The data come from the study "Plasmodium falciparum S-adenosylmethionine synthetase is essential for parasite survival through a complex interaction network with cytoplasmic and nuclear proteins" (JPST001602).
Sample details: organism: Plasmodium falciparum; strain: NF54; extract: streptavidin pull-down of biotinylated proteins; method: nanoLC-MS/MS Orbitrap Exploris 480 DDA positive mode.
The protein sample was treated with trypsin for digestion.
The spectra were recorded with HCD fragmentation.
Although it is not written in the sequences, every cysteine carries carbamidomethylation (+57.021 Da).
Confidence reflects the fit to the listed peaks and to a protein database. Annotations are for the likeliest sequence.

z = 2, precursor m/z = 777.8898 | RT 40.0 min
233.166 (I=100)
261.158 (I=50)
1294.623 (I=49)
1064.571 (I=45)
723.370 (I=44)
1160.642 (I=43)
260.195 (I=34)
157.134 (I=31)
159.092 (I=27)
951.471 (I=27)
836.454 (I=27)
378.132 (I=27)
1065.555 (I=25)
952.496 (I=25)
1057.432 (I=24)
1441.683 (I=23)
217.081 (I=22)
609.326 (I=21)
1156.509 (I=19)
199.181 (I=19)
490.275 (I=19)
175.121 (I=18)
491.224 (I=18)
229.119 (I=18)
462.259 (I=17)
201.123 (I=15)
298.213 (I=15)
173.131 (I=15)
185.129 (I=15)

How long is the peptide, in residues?
Residues: 13.

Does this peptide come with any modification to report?
None to report.

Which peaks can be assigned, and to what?
260.195 [y2], 462.259 [y4], 609.326 [y5], 723.370 [y6], 836.454 [y7], 951.471 [y8], 1064.571 [y9], 1294.623 [y11], 1441.683 [y12], 261.158 [b2], 233.166 [a2], 201.123 [int(DL-CO)], 229.119 [int(DL)], 378.132 [int(FDD)]

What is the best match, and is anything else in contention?
LFDDLDINFSDIK [firm]

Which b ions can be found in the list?
b2.

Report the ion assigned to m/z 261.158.
The ion b2 accounts for m/z 261.158: the first 2 residues (LF), charge 1+.

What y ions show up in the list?
y2, y4, y5, y6, y7, y8, y9, y11 and y12.